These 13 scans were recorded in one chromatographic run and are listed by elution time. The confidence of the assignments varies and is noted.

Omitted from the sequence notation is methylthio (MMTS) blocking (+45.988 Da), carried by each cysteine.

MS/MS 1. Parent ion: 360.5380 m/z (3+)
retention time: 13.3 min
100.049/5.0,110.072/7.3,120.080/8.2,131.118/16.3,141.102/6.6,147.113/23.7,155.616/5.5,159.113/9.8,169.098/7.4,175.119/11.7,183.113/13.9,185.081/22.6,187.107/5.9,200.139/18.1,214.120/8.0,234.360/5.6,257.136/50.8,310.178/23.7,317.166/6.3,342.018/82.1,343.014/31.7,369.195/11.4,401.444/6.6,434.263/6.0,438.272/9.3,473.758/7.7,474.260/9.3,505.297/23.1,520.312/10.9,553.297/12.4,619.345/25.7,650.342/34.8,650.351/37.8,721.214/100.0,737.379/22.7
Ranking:
- LQVSPDKYK selected as M+2 (99%)
Modifications: none
Bond coverage: 6 of 8
Measured neutral mass: 1078.592 Da (M+2 peak)
Annotation:
  650.351 y5
  147.113 y1
  310.178 y2
  737.379 y6
  553.297 y4
  369.195 y6^2+
  474.260 y8-H2O^2+ iso1
  438.272 y3
  473.758 y8-H2O^2+
  317.166 y5-NH3^2+

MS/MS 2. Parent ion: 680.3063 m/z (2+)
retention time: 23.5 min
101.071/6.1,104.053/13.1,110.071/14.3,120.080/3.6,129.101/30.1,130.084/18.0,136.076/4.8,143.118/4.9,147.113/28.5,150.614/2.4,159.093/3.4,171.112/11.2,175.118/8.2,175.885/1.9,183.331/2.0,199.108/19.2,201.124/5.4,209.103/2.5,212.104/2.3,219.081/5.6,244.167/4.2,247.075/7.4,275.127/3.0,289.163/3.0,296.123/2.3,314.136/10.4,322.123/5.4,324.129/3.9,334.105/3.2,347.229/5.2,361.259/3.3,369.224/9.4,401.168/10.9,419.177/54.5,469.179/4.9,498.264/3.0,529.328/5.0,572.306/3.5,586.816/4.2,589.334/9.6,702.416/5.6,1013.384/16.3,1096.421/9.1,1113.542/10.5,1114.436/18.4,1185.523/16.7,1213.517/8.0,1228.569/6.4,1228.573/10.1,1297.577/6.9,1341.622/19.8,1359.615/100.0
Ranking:
- MDSTANEIETVK with a sodium ion in place of a proton (+21.982 Da) (unlocalised) (90%)
Measured neutral mass: 1358.598 Da
Annotation:
  1359.615 precursor
  129.101 y1-H2O
  147.113 y1
  1114.436 b10
  1013.384 b9
  104.053 imm M
  1113.542 y10
  1096.421 b10-H2O
  247.075 b2
  1228.569 y11
  219.081 a2
  347.229 y3
  334.105 b3

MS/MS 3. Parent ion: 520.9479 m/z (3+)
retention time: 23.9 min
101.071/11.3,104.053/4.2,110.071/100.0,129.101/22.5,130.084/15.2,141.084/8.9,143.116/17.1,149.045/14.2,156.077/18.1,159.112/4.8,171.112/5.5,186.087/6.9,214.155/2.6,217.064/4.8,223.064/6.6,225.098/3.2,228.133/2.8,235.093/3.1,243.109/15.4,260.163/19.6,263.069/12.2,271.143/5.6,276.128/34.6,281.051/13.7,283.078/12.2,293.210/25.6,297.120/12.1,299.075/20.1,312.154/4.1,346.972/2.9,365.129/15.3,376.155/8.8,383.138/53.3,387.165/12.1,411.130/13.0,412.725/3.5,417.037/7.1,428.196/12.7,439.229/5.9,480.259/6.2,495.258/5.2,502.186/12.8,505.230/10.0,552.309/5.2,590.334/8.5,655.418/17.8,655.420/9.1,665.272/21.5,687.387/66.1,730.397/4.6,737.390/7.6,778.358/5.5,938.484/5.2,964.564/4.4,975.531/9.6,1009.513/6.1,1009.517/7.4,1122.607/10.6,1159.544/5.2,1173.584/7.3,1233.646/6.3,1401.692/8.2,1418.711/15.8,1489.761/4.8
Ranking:
- AVT(-h2o)GQLANHPAMQIK (85%)
Modifications: dehydration on T3
Bond coverage: 8 of 14
Measured neutral mass: 1559.822 Da
Annotation:
  110.071 imm H
  687.387 y6
  129.101 y1-H2O
  143.116 a2
  130.084 y1-NH3
  428.196 int. PAMQ
  101.071 imm Q
  1122.607 y10
  590.334 y5
  737.390 b8
  1009.517 y9
  1173.584 b12
  1233.646 y11-NH3
  439.229 b5
  171.112 b2
  552.309 b6
  938.484 y8
  104.053 imm M
  412.725 y7^2+

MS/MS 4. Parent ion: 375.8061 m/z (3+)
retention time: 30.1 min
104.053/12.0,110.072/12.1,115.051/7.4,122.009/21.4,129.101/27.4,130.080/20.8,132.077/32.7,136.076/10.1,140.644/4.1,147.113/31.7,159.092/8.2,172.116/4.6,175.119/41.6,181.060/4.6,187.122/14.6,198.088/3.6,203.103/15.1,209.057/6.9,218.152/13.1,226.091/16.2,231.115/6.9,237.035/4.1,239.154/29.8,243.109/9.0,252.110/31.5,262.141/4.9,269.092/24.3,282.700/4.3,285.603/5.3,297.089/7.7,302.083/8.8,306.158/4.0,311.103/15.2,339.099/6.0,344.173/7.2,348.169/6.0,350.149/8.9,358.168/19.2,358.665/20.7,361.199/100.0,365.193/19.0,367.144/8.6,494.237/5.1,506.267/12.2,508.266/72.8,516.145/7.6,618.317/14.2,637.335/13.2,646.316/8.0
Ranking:
- NHLEDCCAK selected as M+1 (99%)
Modifications: only the fixed ones
Bond coverage: 7 of 8
Measured neutral mass: 1124.396 Da (M+1 peak)
Annotation:
  147.113 y1
  252.110 b2
  365.193 b3
  218.152 y2
  110.072 imm H
  367.144 y3
  516.145 y4
  348.169 b3-NH3
  494.237 b4

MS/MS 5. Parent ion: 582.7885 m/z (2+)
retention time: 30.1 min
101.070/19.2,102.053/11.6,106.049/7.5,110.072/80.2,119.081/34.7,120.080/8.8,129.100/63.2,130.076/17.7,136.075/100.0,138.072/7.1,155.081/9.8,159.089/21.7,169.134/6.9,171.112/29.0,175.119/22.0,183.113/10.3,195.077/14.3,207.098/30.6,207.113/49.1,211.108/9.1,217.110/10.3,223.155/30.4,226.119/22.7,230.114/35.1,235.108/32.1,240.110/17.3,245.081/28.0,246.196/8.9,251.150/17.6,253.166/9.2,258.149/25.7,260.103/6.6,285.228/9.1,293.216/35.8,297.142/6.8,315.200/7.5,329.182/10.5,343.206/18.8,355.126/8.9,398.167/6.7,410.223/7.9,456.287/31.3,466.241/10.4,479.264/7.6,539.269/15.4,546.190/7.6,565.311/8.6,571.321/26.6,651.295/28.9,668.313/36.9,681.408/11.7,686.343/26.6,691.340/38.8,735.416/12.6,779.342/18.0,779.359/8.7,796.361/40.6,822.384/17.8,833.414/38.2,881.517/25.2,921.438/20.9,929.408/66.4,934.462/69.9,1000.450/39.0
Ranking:
- TQTFDDLPAR selected as M+1 (99%)
Modifications: none
Bond coverage: 7 of 9
Measured neutral mass: 1163.562 Da (M+1 peak)
Annotation:
  934.462 y8
  833.414 y7
  230.114 b2
  456.287 y4
  686.343 y6
  571.321 y5
  175.119 y1
  101.070 imm Q
  343.206 y3
  120.080 imm F

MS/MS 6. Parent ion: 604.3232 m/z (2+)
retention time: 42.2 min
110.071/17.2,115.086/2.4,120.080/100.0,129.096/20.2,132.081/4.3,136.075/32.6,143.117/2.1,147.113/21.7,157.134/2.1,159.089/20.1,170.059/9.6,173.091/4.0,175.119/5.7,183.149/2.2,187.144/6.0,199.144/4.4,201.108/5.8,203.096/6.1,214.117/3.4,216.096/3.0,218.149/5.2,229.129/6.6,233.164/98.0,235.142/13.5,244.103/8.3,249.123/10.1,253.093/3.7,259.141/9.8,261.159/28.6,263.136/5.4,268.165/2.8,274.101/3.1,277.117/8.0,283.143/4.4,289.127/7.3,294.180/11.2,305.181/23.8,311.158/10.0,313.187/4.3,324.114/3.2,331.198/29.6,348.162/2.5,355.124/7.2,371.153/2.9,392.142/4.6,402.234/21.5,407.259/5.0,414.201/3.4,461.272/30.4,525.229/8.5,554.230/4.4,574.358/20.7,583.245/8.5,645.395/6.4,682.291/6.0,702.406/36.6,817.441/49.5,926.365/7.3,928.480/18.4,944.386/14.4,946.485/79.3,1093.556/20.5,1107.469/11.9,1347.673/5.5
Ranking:
- LFEDGALGVSAK selected as M+1 (99%)
Modifications: none
Bond coverage: 10 of 11
Measured neutral mass: 1206.632 Da (M+1 peak)
Annotation:
  120.080 imm F
  233.164 a2
  946.485 y10
  817.441 y9
  702.406 y8
  461.272 y5
  261.159 b2
  305.181 y3
  147.113 y1
  574.358 y6
  1093.556 y11
  928.480 y10-H2O
  249.123 int. FE-CO
  277.117 int. FE
  645.395 y7
  218.149 y2
  392.142 int. FED

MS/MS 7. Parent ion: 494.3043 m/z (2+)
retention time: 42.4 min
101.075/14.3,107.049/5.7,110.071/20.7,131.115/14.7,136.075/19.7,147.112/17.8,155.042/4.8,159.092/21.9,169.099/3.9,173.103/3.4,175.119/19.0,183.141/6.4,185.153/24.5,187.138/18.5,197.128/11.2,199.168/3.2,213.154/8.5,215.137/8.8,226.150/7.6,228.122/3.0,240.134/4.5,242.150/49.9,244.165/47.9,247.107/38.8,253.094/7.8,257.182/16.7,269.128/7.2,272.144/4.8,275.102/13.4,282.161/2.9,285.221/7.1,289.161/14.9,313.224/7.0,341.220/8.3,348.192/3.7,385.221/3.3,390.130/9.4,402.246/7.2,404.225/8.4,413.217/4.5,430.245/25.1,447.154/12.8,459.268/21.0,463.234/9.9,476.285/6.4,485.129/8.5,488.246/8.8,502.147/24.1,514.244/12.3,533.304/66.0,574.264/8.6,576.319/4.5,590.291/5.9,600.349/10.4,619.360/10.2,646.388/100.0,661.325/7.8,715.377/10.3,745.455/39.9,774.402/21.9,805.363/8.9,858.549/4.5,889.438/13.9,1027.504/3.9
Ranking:
- GALVLGTSLR selected as M+1 (99%)
Modifications: none
Bond coverage: 6 of 9
Measured neutral mass: 986.594 Da (M+1 peak)
Annotation:
  646.388 y6
  533.304 y5
  242.150 b3
  745.455 y7
  175.119 y1
  341.220 b4
  313.224 a4
  476.285 y4
  858.549 y8

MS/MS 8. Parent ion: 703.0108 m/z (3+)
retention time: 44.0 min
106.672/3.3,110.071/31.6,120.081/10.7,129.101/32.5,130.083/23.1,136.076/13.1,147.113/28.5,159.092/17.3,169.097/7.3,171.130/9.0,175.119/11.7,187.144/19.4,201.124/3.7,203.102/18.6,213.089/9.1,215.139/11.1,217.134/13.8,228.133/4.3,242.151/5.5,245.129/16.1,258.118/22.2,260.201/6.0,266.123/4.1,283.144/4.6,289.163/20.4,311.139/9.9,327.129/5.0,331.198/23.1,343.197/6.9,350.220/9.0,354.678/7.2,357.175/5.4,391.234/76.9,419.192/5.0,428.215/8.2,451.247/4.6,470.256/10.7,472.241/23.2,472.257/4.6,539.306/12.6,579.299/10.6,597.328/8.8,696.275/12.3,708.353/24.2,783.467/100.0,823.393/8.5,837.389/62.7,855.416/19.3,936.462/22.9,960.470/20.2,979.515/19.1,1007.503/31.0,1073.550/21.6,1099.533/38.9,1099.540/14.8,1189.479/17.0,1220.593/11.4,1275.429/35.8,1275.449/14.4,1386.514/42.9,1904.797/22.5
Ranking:
- RFFQEEVAPFHQQWEK selected as M+1 (99%)
Modifications: none
Bond coverage: 8 of 15
Measured neutral mass: 2106.011 Da (M+1 peak)
Annotation:
  837.389 b6
  1099.533 y8
  110.071 imm H
  1007.503 b8
  147.113 y1
  708.353 b5
  936.462 b7
  855.416 y6
  159.092 imm W
  120.081 imm F
  579.299 b4
  428.215 y6^2+
  354.678 b5^2+
  419.192 b6^2+
  451.247 b3

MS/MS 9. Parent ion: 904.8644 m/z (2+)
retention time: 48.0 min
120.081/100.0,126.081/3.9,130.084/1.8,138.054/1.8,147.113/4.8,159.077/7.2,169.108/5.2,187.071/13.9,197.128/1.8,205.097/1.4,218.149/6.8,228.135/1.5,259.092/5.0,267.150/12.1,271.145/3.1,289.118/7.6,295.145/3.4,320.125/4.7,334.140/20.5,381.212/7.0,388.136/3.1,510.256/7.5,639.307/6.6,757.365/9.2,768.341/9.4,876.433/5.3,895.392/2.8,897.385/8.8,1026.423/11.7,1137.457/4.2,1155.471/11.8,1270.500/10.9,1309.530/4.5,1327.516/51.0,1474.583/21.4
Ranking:
- DAFFGDEEEEEEYAK selected as M+1 (99%)
Modifications: none
Bond coverage: 12 of 14
Measured neutral mass: 1807.714 Da (M+1 peak)
Annotation:
  120.081 imm F
  1327.516 y11
  1474.583 y12
  334.140 b3
  187.071 b2
  267.150 int. FF-CO
  1155.471 y9
  1026.423 y8
  1270.500 y10
  768.341 y6
  897.385 y7
  510.256 y4
  159.077 a2
  381.212 y3
  218.149 y2
  259.092 int. EE
  147.113 y1
  320.125 int. FGD
  1137.457 y9-H2O
  295.145 int. FF
  388.136 int. EEE
  130.084 y1-NH3
  205.097 int. FG

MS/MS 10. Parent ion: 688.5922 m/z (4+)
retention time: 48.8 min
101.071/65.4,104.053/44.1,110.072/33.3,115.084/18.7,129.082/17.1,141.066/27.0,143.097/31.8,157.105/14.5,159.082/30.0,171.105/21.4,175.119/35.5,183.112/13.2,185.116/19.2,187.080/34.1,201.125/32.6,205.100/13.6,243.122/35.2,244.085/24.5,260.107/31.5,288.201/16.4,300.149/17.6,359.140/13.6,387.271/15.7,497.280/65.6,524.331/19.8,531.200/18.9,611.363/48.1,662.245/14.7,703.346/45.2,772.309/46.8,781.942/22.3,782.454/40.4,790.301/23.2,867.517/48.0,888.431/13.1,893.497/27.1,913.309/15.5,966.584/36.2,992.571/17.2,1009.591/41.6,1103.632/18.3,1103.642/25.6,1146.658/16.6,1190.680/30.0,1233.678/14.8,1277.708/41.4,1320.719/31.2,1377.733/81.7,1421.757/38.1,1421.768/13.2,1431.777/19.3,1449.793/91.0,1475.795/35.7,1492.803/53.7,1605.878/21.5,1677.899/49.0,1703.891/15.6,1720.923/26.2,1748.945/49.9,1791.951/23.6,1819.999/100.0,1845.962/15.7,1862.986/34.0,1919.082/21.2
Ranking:
- ADQDTMQVAADIATSSHVQK(carb)SHVLR (75%)
Measured neutral mass: 2750.340 Da
Annotation:
  101.071 imm Q
  1492.803 y13
  611.363 y5
  104.053 imm M
  1009.591 y8
  782.454 y6
  1421.757 y12
  1475.795 y13-NH3
  175.119 y1
  1862.986 y17
  110.072 imm H
  1320.719 y11
  893.497 y7-NH3
  1720.923 y15
  1791.951 y16
  790.301 b7
  1605.878 y14
  524.331 y4
  531.200 b5
  992.571 y8-NH3
  1146.658 y9
  288.201 y2
  387.271 y3
  1845.962 y17-NH3
  1703.891 y15-NH3
  1233.678 y10
  662.245 b6

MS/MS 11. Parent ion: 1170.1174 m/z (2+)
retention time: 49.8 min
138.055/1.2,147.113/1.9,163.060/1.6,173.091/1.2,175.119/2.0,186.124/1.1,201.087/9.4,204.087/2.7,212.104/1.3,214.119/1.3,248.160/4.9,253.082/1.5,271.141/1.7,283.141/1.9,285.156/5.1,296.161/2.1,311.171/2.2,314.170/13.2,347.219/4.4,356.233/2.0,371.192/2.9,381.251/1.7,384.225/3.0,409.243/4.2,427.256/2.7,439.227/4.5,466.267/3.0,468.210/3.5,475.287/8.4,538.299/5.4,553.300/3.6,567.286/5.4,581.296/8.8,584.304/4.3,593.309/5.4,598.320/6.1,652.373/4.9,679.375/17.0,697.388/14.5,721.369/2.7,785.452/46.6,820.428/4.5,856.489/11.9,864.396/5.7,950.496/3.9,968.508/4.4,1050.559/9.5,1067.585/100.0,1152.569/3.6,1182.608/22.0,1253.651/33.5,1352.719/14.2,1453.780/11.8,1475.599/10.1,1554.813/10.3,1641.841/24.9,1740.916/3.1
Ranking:
- EALLGNVSTTVADPNAPNVQVTK selected as M+1 (99%)
Modifications: none
Bond coverage: 15 of 22
Measured neutral mass: 2338.220 Da (M+1 peak)
Annotation:
  1067.585 y10
  785.452 y7
  1253.651 y12
  1641.841 y16
  1182.608 y11
  679.375 b7-H2O
  697.388 b7
  1352.719 y13
  314.170 b3
  856.489 y8
  1554.813 y15
  1050.559 y10-NH3
  201.087 b2
  581.296 b6-NH3
  475.287 y4
  598.320 b6
  538.299 int. PNVQV
  285.156 int. LGN
  248.160 y2
  439.227 int. PNVQ
  968.508 b10-H2O
  409.243 b4-H2O
  1740.916 y17
  384.225 int. LGNV
  466.267 b5-H2O
  427.256 b4
  311.171 int. PNV
  296.161 b3-H2O
  283.141 int. PNA
  147.113 y1
  271.141 int. GNV
  212.104 int. PN
  214.119 int. NV
  173.091 a2
  186.124 int. NV-CO

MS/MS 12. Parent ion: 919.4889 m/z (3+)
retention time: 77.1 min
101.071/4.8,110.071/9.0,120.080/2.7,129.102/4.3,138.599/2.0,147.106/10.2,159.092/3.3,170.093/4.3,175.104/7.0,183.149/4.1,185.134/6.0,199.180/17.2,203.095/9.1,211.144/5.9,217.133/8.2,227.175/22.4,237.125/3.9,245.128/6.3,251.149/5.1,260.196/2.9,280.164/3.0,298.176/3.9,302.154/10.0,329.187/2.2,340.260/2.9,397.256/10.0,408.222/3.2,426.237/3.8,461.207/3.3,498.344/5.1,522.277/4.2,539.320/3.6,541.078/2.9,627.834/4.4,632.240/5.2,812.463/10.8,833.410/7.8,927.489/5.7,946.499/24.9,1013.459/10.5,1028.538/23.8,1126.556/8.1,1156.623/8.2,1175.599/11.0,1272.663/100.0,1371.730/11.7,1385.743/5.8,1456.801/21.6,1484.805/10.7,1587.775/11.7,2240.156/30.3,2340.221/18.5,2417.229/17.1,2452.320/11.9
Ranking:
- LLINNNEIPLSQLPFTDSSGAIHIK, carrying a sodium ion in place of a proton (+21.982 Da) at an undetermined site (90%)
Measured neutral mass: 2755.445 Da
Annotation:
  1272.663 y12
  946.499 b8
  1028.538 y10
  227.175 b2
  199.180 a2
  2417.229 y22
  1371.730 b12
  1175.599 y11
  812.463 y8
  1484.805 b13
  397.256 y3
  110.071 imm H
  217.133 int. PF-CO
  1156.623 b10
  833.410 b7
  245.128 int. PF
  211.144 int. IP
  1385.743 y13
  927.489 y9
  251.149 int. IH
  101.071 imm Q
  627.834 y12-H2O^2+
  129.102 y1-H2O
  183.149 int. IP-CO
  298.176 int. PLS
  426.237 int. PLSQ
  539.320 int. PLSQL
  280.164 int. PLS-H2O
  260.196 y2
  340.260 b3
  120.080 imm F

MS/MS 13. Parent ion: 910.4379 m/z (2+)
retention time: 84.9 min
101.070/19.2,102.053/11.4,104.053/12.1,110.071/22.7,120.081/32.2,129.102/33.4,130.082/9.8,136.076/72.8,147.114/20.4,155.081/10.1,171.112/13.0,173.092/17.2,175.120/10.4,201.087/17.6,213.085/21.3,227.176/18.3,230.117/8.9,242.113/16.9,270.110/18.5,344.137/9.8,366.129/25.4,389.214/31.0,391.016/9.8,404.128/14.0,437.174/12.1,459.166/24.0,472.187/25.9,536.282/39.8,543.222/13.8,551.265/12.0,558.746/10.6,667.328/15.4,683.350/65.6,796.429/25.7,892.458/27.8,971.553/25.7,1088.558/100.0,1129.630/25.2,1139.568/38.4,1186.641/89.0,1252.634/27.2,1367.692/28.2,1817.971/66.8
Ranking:
- EASYDLDDLIFFNQK selected as M+2 (99%)
Modifications: none
Bond coverage: 9 of 14
Measured neutral mass: 1818.861 Da (M+2 peak)
Annotation:
  136.076 imm Y
  683.350 y5
  536.282 y4
  1139.568 y9
  129.102 y1-H2O
  120.081 imm F
  389.214 y3
  1367.692 y11
  1252.634 y10
  796.429 y6
  366.129 int. SYD
  147.114 y1
  101.070 imm Q
  270.110 b3-H2O
  201.087 b2
  173.092 a2

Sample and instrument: Taxonomy: Acipenser baerii. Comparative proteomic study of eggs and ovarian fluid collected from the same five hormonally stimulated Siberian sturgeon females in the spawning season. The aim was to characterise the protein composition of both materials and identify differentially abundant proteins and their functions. Protease for the digest: trypsin. The instrument was Orbitrap Exploris 480.